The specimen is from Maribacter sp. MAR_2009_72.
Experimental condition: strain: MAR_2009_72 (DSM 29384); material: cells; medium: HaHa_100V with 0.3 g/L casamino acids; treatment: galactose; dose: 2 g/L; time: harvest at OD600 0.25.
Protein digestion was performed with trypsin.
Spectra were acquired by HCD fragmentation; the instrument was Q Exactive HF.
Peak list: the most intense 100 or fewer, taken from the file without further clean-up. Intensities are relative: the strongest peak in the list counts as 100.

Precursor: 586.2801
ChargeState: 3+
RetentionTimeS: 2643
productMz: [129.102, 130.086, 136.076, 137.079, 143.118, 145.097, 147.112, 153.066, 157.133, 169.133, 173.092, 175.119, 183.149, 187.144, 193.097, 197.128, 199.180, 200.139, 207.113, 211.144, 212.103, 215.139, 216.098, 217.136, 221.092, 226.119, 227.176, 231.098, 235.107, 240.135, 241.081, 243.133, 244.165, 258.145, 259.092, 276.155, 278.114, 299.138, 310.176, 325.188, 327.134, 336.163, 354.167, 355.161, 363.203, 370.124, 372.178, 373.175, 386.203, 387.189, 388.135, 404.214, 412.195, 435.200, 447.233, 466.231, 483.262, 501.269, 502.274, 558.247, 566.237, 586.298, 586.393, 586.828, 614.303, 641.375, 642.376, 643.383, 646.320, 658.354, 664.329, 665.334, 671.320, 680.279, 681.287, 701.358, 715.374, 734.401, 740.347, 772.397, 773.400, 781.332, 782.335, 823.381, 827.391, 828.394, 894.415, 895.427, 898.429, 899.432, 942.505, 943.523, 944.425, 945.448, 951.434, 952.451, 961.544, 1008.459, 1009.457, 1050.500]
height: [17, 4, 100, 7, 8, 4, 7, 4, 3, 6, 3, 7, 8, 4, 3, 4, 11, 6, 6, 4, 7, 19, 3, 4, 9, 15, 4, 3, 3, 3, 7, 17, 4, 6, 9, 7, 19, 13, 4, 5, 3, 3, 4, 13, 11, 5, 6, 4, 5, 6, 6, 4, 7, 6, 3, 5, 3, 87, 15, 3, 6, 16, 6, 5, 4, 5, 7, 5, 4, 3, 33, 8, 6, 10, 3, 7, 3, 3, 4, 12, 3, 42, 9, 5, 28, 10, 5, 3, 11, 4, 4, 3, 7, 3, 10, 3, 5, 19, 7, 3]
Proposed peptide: IEEELGSTAYYPQEK
Probability correct: 0.99
Precursor mass error: -1.0 ppm
Share of listed intensity explained: 57%
Bond coverage: 11 of 14
Neutral mass: 1755.818 Da
Assignments: 136.076 (imm(Y)), 501.269 (y4), 664.329 (y5), 827.391 (y6), 215.139 (a2), 129.102 (y1-H2O), 243.133 (b2), 226.119 (internal-PQ), 502.274 (y4 M+1), 299.138 (internal-YY-CO), 355.161 (internal-PQE), 898.429 (y7), 828.394 (y6 M+1), 259.092 (internal-EE), 665.334 (y5 M+1), 276.155 (y2), 137.079 (imm(Y) M+1), 147.112 (y1), 241.081 (internal-EE-H2O), 671.320 (b6), 388.135 (internal-EEE), 258.145 (y2-H2O), 372.178 (b3), 207.113 (internal-AY-CO), 387.189 (y3-NH3), 386.203 (y3-H2O), 370.124 (internal-EEE-H2O), 145.097 (internal-TA-CO), 740.347 (b7-H2O), 646.320 (y5-H2O), 899.432 (y7 M+1), 354.167 (b3-H2O), 130.086 (y1-NH3), 404.214 (y3), 614.303 (b5), 231.098 (internal-EE-CO), 235.107 (internal-AY), 327.134 (internal-YY), 173.092 (internal-TA), 483.262 (y4-H2O)